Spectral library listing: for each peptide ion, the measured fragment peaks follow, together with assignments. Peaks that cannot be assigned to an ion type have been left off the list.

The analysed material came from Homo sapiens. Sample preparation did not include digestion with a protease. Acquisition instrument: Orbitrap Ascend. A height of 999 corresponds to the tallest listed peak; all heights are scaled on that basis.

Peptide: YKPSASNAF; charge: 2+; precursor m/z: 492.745
* 136.076:999 imm(Y)
* 120.081:828 imm(F)
* 166.086:692 y1
* 819.401:497 b8
* 748.362:316 b7
* 292.166:308 b2
* 676.287:232 y7-NH3
* 528.242:218 int. PSASNA
* 802.377:181 b8-NH3
* 457.205:140 int. PSASN
* 693.316:135 y7
* 237.123:115 y2
* 256.130:67 int. PSA
* 343.161:50 int. PSAS
* 374.686:48 b7++
ID confidence: probable

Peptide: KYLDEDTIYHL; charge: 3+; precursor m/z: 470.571
* 432.224:999 y3
* 269.161:909 y2
* 301.130:811 int. YH
* 764.347:538 b6
* 520.277:529 b4
* 545.309:423 y4
* 110.071:335 imm(H)
* 414.214:313 y3-H2O
* 865.396:299 b7
* 646.356:293 y5
* 649.319:280 b5
* 405.250:265 b3
* 847.385:234 b7-H2O
* 136.076:211 imm(Y)
* 249.160:178 int. YL-CO
* 743.373:178 y6-H2O
* 273.135:150 int. YH-CO
* 251.151:146 y2-H2O
* 987.444:138 y8-H2O
* 761.384:115 y6
* 245.077:113 int. DE
* 292.166:102 b2
* 217.082:98 int. DT
* 387.240:96 b3-H2O
* 503.250:86 b4-NH3
* 275.139:84 b2-NH3
* 746.337:84 b6-H2O
* 631.307:83 b5-H2O
* 392.183:73 int. YLD
* 227.066:60 int. DE-H2O
* 360.105:56 int. DED
* 502.266:51 b4-H2O
* 621.326:51 a5
* 473.187:51 int. LDED
* 277.154:49 int. YL
* 358.160:42 int. LDE
* 872.419:41 y7-H2O
* 132.102:41 y1
* 273.158:41 y4++
* 837.400:37 a7
ID confidence: secure